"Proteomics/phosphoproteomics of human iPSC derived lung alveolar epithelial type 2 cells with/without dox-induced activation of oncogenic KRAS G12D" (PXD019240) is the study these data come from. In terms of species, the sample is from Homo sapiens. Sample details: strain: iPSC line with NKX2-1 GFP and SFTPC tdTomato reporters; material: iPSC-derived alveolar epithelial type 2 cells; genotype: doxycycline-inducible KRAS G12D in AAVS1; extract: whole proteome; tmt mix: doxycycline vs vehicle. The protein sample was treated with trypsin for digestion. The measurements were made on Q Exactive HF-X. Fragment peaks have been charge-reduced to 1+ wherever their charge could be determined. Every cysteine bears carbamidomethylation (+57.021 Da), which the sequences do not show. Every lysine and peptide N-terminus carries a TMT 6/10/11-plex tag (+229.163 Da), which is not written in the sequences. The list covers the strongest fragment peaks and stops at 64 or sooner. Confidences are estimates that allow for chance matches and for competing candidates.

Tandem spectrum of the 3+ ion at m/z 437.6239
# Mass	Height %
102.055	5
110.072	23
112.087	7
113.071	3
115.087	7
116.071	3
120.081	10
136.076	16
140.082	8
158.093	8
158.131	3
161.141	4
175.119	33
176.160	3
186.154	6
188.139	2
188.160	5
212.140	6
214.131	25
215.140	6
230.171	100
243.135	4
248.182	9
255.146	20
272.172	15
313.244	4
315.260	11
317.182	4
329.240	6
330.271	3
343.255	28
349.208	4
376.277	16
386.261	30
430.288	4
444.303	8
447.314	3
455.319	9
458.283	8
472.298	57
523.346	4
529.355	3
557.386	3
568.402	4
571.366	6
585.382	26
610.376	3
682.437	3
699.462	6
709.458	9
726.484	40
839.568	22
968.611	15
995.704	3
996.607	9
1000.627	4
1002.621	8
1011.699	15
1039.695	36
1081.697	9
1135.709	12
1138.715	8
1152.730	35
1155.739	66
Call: LEIPKPR
Probability: 99%
Modifications: only the fixed ones; Chemical formula: C55[13C]8H109N13[15N]2O14; Error: +0.9 ppm; Neutral mass: 1309.850 Da; Order taken from the database: none
Ion assignments: 102.055 -> imm. E, 112.087 -> imm. R-NH3, 158.093 -> y1-NH3, 175.119 -> y1, 230.171 -> whole tag, 255.146 -> y2-NH3, 272.172 -> y2, 315.260 -> a1, 343.255 -> b1, 444.303 -> a2, 472.298 -> b2, 557.386 -> a3, 568.402 -> int. IPK, 585.382 -> b3, 682.437 -> b4, 709.458 -> y4-NH3, 726.484 -> y4, 839.568 -> y5, 968.611 -> y6, 1011.699 -> a5, 1039.695 -> b5